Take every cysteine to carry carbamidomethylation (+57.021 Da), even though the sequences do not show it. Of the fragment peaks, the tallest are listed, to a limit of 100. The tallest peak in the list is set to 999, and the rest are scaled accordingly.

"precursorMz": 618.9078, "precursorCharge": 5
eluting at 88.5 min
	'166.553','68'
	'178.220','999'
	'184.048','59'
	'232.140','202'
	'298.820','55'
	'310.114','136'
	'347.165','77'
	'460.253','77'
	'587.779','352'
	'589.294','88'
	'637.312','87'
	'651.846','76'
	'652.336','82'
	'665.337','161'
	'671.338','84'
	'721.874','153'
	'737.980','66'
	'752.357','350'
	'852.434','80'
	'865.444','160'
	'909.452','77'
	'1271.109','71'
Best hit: VDDK[GG]VNFHFILFNNVDGHLYELDGR [99%]
Mods: a diglycine remnant of ubiquitin on K4; Formula: C140H204N38O42; Calculated mass: 3089.4995 Da; Mass error: +1.0 ppm; Intensity explained: 59%; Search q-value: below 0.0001
Explained peaks: [(232.140, "y2"), (347.165, "y3"), (460.253, "y4"), (589.294, "y5"), (752.357, "y6"), (865.444, "y7"), (587.779, "y10++"), (637.312, "y11++"), (671.338, "b5"), (665.337, "b10++"), (721.874, "b11++"), (852.434, "b13++"), (909.452, "b14++"), (310.114, "internal DGH")]

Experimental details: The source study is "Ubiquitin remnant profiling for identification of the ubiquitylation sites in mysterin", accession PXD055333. Sample species: Homo sapiens. The sample: strain: HEK293T; material: cells; genotype: mysterin RING finger and ATPase mutant (H4014N/K2426A/K2775A) overexpression; extract: K-ε-GG ubiquitin remnant peptide enrichment. Proteins were digested with trypsin. The spectra come from Orbitrap Fusion Lumos, and fragmentation was by HCD.